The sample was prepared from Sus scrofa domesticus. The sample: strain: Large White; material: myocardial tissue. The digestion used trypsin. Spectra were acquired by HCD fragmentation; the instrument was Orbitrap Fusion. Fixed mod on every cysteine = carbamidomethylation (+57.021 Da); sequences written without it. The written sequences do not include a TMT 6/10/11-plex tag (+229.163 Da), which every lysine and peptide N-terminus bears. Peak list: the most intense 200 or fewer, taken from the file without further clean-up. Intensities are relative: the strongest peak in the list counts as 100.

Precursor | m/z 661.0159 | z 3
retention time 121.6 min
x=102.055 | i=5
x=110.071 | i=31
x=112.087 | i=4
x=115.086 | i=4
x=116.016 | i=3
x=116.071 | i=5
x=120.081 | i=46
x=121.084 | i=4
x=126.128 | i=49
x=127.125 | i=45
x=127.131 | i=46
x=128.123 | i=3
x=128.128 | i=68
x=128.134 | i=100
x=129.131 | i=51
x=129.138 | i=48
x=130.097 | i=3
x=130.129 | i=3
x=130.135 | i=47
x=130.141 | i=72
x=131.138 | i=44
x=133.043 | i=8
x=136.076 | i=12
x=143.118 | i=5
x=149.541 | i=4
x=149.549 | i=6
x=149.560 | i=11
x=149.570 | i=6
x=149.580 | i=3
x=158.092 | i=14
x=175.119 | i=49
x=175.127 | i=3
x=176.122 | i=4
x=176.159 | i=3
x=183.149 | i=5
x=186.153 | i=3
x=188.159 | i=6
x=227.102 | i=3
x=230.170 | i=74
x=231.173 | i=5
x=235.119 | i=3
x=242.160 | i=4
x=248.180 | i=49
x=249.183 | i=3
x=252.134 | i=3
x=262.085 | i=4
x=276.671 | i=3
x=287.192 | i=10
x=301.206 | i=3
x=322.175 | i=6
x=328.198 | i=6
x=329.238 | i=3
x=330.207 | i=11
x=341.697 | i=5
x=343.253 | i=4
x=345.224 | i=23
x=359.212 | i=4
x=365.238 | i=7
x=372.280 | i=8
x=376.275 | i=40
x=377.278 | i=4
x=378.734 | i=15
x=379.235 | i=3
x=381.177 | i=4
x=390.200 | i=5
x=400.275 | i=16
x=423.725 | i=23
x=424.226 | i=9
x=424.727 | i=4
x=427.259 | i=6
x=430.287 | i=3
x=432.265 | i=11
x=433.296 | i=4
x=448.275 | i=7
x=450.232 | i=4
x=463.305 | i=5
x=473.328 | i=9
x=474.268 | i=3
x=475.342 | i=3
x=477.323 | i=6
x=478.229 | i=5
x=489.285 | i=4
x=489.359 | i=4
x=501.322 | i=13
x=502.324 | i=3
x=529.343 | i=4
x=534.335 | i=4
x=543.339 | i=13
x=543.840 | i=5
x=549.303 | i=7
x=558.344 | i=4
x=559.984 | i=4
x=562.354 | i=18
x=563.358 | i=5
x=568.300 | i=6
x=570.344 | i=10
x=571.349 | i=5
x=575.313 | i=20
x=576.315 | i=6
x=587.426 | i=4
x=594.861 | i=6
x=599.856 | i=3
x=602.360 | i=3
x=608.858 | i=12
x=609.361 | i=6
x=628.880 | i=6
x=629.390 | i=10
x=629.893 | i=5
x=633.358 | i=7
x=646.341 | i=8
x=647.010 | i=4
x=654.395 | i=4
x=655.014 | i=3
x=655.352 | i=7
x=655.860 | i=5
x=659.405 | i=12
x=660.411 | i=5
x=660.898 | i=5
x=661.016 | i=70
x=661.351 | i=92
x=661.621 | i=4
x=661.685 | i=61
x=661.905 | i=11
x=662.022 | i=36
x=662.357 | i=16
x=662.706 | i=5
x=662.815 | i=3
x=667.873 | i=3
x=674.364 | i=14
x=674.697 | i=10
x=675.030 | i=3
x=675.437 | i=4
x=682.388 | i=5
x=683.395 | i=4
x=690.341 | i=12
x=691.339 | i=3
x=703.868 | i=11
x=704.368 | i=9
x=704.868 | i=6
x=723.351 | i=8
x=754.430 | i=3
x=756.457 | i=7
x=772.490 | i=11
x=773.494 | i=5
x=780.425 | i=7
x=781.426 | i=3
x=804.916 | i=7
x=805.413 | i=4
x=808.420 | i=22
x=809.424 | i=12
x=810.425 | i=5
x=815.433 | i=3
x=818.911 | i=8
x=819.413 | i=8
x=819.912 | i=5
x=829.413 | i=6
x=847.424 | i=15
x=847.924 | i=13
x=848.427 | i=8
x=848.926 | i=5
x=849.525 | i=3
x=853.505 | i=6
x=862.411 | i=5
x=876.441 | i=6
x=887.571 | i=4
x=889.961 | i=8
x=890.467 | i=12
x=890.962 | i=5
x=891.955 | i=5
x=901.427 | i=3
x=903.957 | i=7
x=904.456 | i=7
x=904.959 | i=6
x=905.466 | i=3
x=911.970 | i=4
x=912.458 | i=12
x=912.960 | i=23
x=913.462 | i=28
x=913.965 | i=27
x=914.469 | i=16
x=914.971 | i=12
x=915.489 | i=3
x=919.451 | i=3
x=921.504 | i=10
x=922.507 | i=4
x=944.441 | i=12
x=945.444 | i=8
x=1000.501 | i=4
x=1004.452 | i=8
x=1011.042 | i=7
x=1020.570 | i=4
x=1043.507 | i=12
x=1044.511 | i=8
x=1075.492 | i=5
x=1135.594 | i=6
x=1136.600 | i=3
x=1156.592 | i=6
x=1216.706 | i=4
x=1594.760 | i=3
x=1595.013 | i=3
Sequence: GITCFLVDRDTEGLR
Match confidence: near certain, 99%
Modified residues: only the fixed ones; Chemical formula: C82[13C]4H142N23[15N]O27S; Calculated monoisotopic mass: 1980.0302 Da; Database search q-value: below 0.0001; Observed mass: 1980.026 Da; Residues whose order the peaks leave open: C4-F5
Fragment assignments: reporter ion = 128.134 | parent(3+)+i = 661.351 | cleaved tag = 230.170 | reporter ion = 130.141 | parent(3+) = 661.016 | reporter ion = 128.128 | parent(3+)+2i = 661.685 | reporter ion = 129.131 | reporter ion = 126.128 | y1 = 175.119 | reporter ion = 129.138 | reporter ion = 130.135 | imm F = 120.081 | reporter ion = 127.131 | reporter ion = 127.125 | reporter ion = 131.138 | parent(3+)+3i = 662.022 | y3 = 345.224 | y7(2+) = 423.725 | b5 = 808.420 | y5 = 575.313 | b2 = 400.275 | b13(2+) = 847.424 | y1-NH3 = 158.092 | b13(2+)+i = 847.924 | b3 = 501.322 | b5+i = 809.424 | y8-NH3 = 944.441 | y9-NH3 = 1043.507 | y6 = 690.341 | b10(2+) = 703.868 | b1 = 287.192 | b6 = 921.504 | y7(2+)+i = 424.226 | a3 = 473.328 | b10(2+)+i = 704.368 | b12(2+)+i = 819.413 | y9-NH3+i = 1044.511 | b13(2+)+2i = 848.427 | a2 = 372.280 | y8-NH3+i = 945.444 | imm C(cam) = 133.043 | b12(2+) = 818.911 | a5 = 780.425 | b14(2+) = 903.957 | parent-H2O(3+)+i = 655.352 | b14(2+)+i = 904.456 | y7-NH3 = 829.413 | y10-NH3 = 1156.592 | y5+i = 576.315 | b10(2+)+2i = 704.868 | b8 = 1135.594 | y3-NH3 = 328.198 | b14(2+)+2i = 904.959 | b12(2+)+2i = 819.912 | b5+2i = 810.425 | cleaved tag+i = 231.173 | b13(2+)+3i = 848.926 | imm E = 102.055 | imm R-NH3 = 112.087 | b6+i = 922.507 | b7 = 1020.570 | imm F+i = 121.084 | y7(2+)+2i = 424.727 | y1+i = 176.122 | a5+i = 781.426 | b14(2+)+3i = 905.466 | parent-H2O(3+) = 655.014 | b3+i = 502.324 | reporter ion = 128.123 | y4 = 474.268 | reporter ion = 130.129 | b8+i = 1136.600 | y6+i = 691.339